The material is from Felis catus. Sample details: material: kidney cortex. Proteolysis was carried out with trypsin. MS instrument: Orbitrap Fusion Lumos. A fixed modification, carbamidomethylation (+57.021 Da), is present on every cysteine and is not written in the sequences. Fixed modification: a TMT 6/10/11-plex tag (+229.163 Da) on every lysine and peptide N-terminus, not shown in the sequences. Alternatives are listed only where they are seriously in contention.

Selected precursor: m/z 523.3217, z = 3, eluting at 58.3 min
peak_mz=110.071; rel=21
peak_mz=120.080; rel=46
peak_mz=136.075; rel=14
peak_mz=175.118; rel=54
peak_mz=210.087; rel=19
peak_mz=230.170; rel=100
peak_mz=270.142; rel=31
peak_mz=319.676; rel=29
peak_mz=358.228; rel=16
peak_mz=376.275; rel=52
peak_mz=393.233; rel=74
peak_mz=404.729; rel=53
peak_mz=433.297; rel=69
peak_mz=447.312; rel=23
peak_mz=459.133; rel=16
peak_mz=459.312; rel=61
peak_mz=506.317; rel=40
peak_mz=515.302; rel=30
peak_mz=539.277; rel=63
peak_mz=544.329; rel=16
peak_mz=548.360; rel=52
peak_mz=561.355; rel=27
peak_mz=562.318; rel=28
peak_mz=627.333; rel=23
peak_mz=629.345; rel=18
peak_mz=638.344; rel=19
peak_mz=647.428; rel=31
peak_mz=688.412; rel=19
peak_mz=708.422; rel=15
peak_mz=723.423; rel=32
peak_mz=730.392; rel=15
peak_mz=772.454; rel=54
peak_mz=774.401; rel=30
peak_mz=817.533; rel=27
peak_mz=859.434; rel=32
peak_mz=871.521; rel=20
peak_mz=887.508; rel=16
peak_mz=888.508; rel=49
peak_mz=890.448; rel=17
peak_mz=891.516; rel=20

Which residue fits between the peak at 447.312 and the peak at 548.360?
The interval measures 101.048 and matches threonine (T), residue mass 101.048.

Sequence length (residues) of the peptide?
Its length is 11 residues.

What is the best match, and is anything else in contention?
GDHVIGIVTAK
Confidence: 99%

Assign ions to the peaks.
H immonium 110.071
intact tag 230.170
b3++ 270.142
b4++ 319.676
y1 376.275
b6++ 404.729
y2 447.312
b3 539.277
y3 548.360
b4 638.344
y4 647.428
y6 817.533

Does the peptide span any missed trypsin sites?
No.

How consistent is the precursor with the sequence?
With a calculated m/z of 523.3239, the error comes to -4.2 ppm.

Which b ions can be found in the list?
b3, b4 and b6.

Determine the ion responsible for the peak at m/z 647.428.
The identity of the m/z 647.428 peak is y4: the last 4 residues (VTAK), charge 1+.